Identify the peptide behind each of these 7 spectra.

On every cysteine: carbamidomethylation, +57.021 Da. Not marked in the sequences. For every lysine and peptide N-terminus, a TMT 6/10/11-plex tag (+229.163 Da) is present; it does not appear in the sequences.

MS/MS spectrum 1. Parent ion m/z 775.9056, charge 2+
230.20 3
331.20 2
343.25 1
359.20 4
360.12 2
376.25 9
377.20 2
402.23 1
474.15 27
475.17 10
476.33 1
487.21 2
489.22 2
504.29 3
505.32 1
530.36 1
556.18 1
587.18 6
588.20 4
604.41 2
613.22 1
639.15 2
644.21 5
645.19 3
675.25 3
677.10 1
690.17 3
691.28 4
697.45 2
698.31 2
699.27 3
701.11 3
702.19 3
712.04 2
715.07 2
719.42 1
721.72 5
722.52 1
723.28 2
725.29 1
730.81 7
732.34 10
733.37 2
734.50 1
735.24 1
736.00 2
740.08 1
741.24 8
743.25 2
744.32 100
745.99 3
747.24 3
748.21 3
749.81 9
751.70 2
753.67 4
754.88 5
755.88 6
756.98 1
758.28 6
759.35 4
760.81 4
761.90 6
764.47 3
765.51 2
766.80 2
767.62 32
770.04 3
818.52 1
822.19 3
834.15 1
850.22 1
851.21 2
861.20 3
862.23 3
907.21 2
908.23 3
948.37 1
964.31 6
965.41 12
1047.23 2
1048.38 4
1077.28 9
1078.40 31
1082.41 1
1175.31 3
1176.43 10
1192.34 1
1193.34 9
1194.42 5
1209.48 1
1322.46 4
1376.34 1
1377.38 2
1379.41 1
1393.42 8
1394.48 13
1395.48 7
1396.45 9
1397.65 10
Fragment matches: 376.25 y1 +K, 504.29 y2 +Q, 690.17 y3 +W, 964.31 y6 +GGC, 1077.28 y7 +L, 474.15 b2 +ED, 587.18 b3 +L, 644.21 b4 +G, 701.11 b5 +G, 861.20 b6 +C, 331.20 a1, 767.62 precursor-NH3(2+), 377.20 y1+i, 475.17 b2+i, 505.32 y2+i, 645.19 b4+i
Best match: EDLGGCWQK
How sure: 0.99
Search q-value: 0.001
Source protein: Coiled-coil domain-containing protein 85B (Ccdc85b, Q6PDY0)
Location: 111-119

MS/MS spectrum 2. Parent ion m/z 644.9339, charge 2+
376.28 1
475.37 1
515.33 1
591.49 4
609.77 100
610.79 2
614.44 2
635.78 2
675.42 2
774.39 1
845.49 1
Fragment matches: 376.28 y1 +K, 475.37 y2 +V, 675.42 y4 +SL, 515.33 b3 +TIA, 614.44 b4 +V, 635.78 precursor-H2O(2+)
Best match: TIAVSLVK
How sure: 0.90
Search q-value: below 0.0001
Source protein: RUN and FYVE domain-containing 2 (Rufy2, Q8BR30)
Location: 412-419

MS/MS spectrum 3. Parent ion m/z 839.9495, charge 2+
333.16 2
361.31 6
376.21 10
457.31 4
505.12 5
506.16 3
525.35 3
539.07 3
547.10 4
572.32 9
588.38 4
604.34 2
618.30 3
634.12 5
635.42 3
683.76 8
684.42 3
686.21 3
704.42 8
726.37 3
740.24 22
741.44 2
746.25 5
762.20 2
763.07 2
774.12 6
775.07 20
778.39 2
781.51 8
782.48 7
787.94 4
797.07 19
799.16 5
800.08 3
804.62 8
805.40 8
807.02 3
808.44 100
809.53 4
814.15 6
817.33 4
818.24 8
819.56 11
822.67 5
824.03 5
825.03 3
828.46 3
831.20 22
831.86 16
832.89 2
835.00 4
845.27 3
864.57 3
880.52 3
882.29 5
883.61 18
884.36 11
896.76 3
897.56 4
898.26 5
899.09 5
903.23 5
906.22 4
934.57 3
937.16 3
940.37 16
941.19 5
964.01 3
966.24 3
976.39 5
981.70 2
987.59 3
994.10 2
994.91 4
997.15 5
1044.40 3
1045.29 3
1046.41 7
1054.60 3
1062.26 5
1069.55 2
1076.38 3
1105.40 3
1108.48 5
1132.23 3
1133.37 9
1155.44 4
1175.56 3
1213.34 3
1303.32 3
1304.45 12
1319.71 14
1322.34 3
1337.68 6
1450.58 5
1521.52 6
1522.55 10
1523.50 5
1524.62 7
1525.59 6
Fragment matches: 376.21 y1 +K, 505.12 y2 +E, 618.30 y3 +L, 781.51 y4 +Y, 547.10 b2 +MW, 634.12 b3 +S, 898.26 b5 +YT, 333.16 a1, 831.20 precursor-H2O(2+), 831.86 precursor-NH3(2+)
Best match: MWSYTYLEK
How sure: 0.90
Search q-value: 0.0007
Source protein: Teneurin-4 (Tenm4, Q3UHK6)
Location: 1925-1933

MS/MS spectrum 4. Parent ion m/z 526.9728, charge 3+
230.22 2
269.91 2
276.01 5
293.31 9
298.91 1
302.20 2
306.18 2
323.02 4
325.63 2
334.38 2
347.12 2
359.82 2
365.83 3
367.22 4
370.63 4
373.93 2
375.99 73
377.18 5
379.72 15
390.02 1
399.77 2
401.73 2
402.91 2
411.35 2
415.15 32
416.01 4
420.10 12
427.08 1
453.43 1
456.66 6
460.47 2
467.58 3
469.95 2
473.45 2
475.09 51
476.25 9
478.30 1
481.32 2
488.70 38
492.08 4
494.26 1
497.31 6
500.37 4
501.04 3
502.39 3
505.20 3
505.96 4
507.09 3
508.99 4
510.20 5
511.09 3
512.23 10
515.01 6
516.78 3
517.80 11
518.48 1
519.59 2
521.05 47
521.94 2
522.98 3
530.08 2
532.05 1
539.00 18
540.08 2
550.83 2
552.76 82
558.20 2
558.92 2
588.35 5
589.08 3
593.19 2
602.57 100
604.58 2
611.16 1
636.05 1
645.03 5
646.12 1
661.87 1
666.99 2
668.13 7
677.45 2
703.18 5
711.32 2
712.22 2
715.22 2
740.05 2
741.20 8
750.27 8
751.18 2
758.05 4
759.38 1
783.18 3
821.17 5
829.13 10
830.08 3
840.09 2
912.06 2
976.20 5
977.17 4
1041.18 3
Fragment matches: 375.99 y1 +K, 475.09 y2 +V, 750.27 y4 +FQ, 821.17 y5 +A, 467.58 y6(2+) +L, 645.03 b3 +YHD, 758.05 b4 +L, 379.72 b4(2+), 829.13 b5 +A, 415.15 b5(2+), 976.20 b6 +F, 488.70 b6(2+), 552.76 b7(2+) +Q, 602.57 b8(2+) +V, 521.05 precursor-H2O(3+), 377.18 y1+i, 476.25 y2+i, 646.12 b3+i, 751.18 y4+i, 830.08 b5+i, 977.17 b6+i
Best match: YHDLAFQVK
How sure: 0.99
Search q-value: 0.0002
Source protein: Protein capicua homolog (Cic, Q924A2)
Location: 1156-1164

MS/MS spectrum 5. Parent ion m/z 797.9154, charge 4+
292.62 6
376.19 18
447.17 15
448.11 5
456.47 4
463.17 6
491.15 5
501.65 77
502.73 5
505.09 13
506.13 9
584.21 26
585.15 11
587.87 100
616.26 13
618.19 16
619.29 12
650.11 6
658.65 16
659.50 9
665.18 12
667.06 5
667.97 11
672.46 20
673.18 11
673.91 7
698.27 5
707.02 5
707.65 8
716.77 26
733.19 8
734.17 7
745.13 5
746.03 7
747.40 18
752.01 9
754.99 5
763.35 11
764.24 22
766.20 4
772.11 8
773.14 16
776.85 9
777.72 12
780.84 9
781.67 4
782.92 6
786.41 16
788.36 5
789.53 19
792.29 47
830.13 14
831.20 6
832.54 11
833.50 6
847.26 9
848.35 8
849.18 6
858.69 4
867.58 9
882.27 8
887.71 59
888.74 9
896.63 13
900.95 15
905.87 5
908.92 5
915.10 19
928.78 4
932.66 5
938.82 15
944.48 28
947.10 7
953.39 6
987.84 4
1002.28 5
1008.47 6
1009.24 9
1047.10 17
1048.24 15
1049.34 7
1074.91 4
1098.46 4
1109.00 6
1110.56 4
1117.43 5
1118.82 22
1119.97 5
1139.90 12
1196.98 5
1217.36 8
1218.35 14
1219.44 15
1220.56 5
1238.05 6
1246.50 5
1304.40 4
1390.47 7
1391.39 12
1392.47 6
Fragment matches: 376.19 y1 +K, 447.17 y2 +A, 763.35 y12(2+), 716.77 y17(3+), 747.40 b10(2+), 832.54 b12(2+) +VA, 896.63 b13(2+) +Q, 1139.90 b18(2+), 1246.50 b20(2+) +IT, 944.48 b14-H2O(2+), 584.21 y3 or b3, 887.71 b13-H2O(2+) or b13-NH3(2+), 448.11 y2+i
Best match: TPRDENVYECVAQNSVGEITIHAK
How sure: 0.99
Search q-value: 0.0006
Source protein: Receptor-type tyrosine-protein phosphatase S (Ptprs, B0V2N1)
Location: 98-121

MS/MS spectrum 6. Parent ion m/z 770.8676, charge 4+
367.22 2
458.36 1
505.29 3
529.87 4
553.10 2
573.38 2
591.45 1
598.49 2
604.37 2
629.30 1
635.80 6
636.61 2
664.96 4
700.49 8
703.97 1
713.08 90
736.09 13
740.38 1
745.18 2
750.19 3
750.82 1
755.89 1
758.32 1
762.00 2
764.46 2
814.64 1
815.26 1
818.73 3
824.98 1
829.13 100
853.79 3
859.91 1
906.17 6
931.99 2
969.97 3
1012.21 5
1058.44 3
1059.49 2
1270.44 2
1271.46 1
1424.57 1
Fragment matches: 1058.44 y9, 529.87 y9(2+), 635.80 y11(2+) +PD, 713.08 y13(2+) +PG, 700.49 b11(2+), 736.09 b12(2+) +A, 829.13 b14(2+) +GE, 906.17 b16(2+) +PG, 1012.21 b18(2+) +PD, 1059.49 y9+i
Best match: FVDEHEEAAAAAGEPGPDPCEVDGLLR
How sure: 0.90
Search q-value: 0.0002
Source protein: Actin-related protein 2/3 complex subunit 5-like protein (Arpc5l, Q9D898)
Location: 23-49

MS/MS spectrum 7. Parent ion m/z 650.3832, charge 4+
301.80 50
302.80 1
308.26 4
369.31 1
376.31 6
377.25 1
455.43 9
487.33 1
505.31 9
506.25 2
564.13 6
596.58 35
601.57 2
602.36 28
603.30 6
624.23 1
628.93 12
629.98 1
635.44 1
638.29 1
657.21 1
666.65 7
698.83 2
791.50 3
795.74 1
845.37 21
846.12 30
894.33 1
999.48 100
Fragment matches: 376.31 y1 +K, 505.31 y2 +E, 602.36 y3 +P, 301.80 y3(2+), 455.43 y6(2+) +PPL, 845.37 b12(2+), 999.48 b15(2+) +PPL, 377.25 y1+i, 506.25 y2+i
Best match: NYLLVYYPHVVVPPLPEK
How sure: 0.90
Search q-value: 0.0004

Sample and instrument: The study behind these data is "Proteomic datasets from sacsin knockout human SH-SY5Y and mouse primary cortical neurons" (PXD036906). The sample originates from Mus musculus. The digestion used trypsin. Fragmentation = CID. Fragments were measured at unit resolution, so match them within 0.5 m/z.